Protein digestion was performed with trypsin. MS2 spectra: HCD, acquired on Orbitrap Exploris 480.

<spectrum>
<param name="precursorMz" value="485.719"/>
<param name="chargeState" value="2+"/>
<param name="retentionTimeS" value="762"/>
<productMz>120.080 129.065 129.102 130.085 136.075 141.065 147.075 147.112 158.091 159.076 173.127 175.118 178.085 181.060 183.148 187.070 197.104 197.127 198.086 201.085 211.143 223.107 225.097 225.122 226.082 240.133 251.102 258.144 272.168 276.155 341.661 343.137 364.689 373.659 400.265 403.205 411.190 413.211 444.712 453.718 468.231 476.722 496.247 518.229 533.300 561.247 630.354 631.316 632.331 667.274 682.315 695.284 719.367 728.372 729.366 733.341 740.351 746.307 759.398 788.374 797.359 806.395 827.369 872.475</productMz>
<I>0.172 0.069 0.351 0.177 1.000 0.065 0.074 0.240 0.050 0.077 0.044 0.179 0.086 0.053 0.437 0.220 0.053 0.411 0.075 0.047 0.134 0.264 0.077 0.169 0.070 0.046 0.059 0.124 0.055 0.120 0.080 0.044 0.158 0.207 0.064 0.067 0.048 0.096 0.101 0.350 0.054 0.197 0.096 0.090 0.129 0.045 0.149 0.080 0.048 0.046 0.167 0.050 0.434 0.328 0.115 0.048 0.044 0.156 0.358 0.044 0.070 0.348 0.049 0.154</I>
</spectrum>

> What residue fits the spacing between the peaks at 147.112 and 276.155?
The separation is 129.043, consistent with glutamate (E) at residue mass 129.043.

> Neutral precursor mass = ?
969.423 Da, from (m/z − 1.00728) × 2.

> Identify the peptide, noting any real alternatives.
[-17.0265]-QLGEM[+15.9949]HEK
Conf.: high

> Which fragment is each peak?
[(147.112, "y1"), (276.155, "y2"), (413.211, "y3"), (746.307, "y6"), (373.659, "y6²⁺"), (225.122, "b2"), (411.190, "b4"), (695.284, "b6"), (129.102, "y1-H2O"), (130.085, "y1-NH3"), (258.144, "y2-H2O"), (496.247, "y4-CH4SO"), (682.315, "y6-CH4SO"), (341.661, "y6-CH4SO²⁺"), (197.127, "a2"), (453.718, "prec-CH4SO²⁺")]